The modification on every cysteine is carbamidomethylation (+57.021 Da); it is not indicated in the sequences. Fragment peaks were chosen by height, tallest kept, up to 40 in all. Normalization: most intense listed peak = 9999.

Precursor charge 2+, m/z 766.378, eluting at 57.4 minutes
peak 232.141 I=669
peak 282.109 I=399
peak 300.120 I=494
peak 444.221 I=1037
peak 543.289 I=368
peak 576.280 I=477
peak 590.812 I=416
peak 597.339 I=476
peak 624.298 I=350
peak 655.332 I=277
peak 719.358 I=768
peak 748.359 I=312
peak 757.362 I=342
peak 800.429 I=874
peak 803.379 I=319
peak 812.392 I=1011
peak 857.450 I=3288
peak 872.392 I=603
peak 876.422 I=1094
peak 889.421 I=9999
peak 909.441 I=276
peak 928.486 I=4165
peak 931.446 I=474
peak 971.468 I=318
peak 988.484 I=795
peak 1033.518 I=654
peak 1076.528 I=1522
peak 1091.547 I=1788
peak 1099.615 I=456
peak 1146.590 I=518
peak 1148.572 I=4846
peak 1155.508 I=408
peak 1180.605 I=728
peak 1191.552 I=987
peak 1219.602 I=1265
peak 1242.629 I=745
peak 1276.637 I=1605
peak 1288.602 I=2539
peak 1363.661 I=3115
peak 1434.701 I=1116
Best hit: PASGAGYAGGSIVPDGR
Match probability: 0.99
Next best: none
Mods: none; Elemental formula: C65H102N20O23; Monoisotopic mass: 1530.7427 Da; Matched intensity: 47%; Protein match: Vacuolar iron transporter (VIT, B9Q1V7); Precursor neutral mass: 1530.741 Da
Fragment assignments: y2+ = 232.141, y4+ = 444.221, y5+ = 543.289, y8+ = 800.429, y9+ = 857.450, y10+ = 928.486, y11+ = 1091.547, y12+ = 1148.572, y13+ = 1219.602, y14+ = 1276.637, y15+ = 1363.661, y16+ = 1434.701, b12-H2O+ = 971.468

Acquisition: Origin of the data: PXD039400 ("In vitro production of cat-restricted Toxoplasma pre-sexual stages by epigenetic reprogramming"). Species listed for the study: Homo sapiens and Toxoplasma gondii RH. Sample conditions: strain: RH AP2XII-1 mAID / AP2XI-2 mAID; material: infected human foreskin fibroblast cells; genotype: AP2XII-1 and AP2XI-2 conditional double knockdown (auxin-inducible degron); treatment: indole-3-acetic acid (AP2 depletion); time: 48 h; medium: DMEM with 10% fetal bovine serum. The protein sample was treated with trypsin for digestion. The experiment used Q Exactive HF as its mass spectrometer.